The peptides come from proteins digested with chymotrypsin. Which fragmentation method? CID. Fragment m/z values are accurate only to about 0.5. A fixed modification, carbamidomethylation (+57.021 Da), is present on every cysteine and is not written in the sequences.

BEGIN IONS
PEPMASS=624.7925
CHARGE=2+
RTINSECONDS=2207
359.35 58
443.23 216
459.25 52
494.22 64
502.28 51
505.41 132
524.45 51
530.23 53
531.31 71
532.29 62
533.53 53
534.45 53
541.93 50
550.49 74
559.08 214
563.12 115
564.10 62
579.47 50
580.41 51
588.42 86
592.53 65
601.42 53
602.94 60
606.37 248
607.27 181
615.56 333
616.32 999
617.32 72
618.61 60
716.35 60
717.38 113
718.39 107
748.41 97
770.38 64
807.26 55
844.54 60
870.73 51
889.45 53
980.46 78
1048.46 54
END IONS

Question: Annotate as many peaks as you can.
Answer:
| m/z | ion |
|---|---|
| 359.35 | y6++ |
| 532.29 | b5 |
| 615.56 | precursor-H2O++ |
| 616.32 | y5 |
| 617.32 | y5 13C |
| 717.38 | y6 |
| 770.38 | b7 |
| 980.46 | b9 |
| 1048.46 | y9 |

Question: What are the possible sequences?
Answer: ISDDTTHPISY, very strong, 99%